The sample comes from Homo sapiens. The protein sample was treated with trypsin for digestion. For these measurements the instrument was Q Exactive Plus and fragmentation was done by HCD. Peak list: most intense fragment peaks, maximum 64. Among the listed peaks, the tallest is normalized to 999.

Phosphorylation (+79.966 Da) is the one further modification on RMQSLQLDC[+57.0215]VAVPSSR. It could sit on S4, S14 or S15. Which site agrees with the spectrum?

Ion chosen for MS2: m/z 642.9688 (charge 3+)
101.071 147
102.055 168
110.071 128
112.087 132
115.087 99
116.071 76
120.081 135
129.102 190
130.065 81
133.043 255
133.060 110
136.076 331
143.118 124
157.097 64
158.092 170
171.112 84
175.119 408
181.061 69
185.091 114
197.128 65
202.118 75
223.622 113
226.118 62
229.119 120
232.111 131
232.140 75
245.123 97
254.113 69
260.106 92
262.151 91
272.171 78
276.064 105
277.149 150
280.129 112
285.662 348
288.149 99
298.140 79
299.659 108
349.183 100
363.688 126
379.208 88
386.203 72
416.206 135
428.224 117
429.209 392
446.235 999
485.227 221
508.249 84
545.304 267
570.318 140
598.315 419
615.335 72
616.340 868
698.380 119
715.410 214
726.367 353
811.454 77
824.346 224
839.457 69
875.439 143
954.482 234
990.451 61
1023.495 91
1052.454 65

A fit to y4 at 446.235, y5 at 545.304 and y6 at 616.340 is obtained with S4 and not with S14. A modification at S4 accounts for y4 at 446.235, y5 at 545.304 and y6 at 616.340, whereas one at S15 does not. S4 is the modified position, so the peptide reads RMQS[+79.9663]LQLDC[+57.0215]VAVPSSR.

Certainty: 0.99
Ions assigned: Q immonium = 101.07; R-NH3 immonium = 112.09; C(cam) immonium = 133.04; int. VA-CO = 143.12; int. PS-CO = 157.10; y1-NH3 = 158.09; int. VA = 171.11; y1 = 175.12; int. PS = 185.09; int. VP = 197.13; y4++ = 223.62; int. LD = 229.12; int. MQ-CO = 232.11; y2-NH3 = 245.12; int. MQ = 260.11; y2 = 262.15; int. DC[+57.0215] = 276.06; b2 = 288.15; b5-H3PO4++ = 299.66; y3 = 349.18; b6-H3PO4++ = 363.69; b3 = 416.21; y4-H2O = 428.22; y4-NH3 = 429.21; y4 = 446.24; b4-H3PO4 = 485.23; y5 = 545.30; b5-H3PO4 = 598.32; y6 = 616.34; y7-NH3 = 698.38; y7 = 715.41; b6-H3PO4 = 726.37; b6 = 824.35; b7-H3PO4 = 839.46; y8 = 875.44; b8-H3PO4 = 954.48; b8 = 1052.45